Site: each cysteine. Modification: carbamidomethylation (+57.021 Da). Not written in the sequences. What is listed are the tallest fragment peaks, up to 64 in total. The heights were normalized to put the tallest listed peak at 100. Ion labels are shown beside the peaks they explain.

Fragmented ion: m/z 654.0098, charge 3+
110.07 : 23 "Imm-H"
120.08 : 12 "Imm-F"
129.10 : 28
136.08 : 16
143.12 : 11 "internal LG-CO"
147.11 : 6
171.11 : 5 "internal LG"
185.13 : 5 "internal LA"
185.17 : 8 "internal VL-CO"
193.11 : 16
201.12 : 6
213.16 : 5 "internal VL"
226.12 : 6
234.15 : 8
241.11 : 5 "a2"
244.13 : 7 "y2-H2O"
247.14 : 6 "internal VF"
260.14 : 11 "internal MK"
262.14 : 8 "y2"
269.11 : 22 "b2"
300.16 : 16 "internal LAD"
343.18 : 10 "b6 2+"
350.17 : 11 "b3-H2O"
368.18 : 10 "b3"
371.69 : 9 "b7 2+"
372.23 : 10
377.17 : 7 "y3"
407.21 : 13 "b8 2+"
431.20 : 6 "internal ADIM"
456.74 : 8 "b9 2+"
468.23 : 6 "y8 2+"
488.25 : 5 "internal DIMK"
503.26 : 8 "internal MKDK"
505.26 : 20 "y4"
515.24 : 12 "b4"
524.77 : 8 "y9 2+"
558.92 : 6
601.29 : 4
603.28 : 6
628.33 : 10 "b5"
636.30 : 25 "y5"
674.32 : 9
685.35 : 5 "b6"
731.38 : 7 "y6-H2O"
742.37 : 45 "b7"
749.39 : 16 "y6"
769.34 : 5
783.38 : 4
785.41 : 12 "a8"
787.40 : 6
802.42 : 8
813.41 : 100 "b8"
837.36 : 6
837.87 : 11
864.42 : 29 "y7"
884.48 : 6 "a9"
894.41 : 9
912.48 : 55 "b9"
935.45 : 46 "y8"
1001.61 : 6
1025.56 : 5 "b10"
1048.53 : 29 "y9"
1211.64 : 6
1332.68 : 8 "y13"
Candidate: HMVFLGGAVLADIMKDKD (confidence 0.99)
PTMs: none | Molecular formula: C87H142N22O25S2 | Precursor mass error: +6.0 ppm | Explained intensity: 79% | Protein: Actin-related protein 2 (ACTR2, P61160) | Organism: Homo sapiens | Observed mass: 1959.008 Da | Stretches of unproven order: H1-M2, K17-D18

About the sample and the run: Sample: Homo sapiens. For these spectra the fragmentation method was HCD.